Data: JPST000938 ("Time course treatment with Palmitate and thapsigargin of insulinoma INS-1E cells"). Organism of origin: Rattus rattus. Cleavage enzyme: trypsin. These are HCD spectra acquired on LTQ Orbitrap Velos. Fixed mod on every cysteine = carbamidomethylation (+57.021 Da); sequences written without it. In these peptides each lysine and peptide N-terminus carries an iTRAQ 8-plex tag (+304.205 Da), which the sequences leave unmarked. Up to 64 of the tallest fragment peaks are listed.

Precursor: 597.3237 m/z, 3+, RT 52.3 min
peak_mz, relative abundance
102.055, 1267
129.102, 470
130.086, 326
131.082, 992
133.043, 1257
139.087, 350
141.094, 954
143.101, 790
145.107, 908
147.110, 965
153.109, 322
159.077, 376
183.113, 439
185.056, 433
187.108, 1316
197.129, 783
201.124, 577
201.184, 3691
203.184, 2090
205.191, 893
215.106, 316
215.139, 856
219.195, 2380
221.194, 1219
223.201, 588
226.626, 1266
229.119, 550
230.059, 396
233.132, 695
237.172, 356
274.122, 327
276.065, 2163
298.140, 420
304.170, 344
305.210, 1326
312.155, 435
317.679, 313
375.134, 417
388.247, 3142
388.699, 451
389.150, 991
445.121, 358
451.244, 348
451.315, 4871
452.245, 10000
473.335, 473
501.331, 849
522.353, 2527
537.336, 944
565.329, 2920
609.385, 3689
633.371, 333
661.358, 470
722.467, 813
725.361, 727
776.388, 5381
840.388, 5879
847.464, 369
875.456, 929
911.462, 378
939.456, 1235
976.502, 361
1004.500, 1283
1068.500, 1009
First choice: M[Oxidation]ICDVEISAK
P(correct): 99%
Molecular formula: C62[13C]14H132N18[15N]2O24S2; Monoisotopic mass: 1788.9575 Da; Backbone bonds with an ion: 9 of 9; Measured neutral mass: 1788.949 Da; Stretches of unproven order: none
Ions assigned: 102.055: imm E | 131.082: int(SA-CO) | 133.043: imm C(cam) | 159.077: int(SA) | 183.113: int(IS-H2O) | 187.108: int(DV-CO) | 201.124: int(IS) | 215.106: int(DV) | 229.119: int(VE) | 274.122: int(IC) | 276.065: int(CD) | 305.210: tag ion | 375.134: int(CDV) | 389.150: int(ICD) | 451.315: y1 | 452.245: b1 | 501.331: b2-CH4SO | 522.353: y2 | 537.336: a2 | 565.329: b2 | 609.385: y3 | 661.358: y9-NH3++ | 722.467: y4 | 725.361: b3 | 776.388: b4-CH4SO | 840.388: b4 | 875.456: b5-CH4SO | 911.462: a5 | 939.456: b5 | 1004.500: b6-CH4SO | 1068.500: b6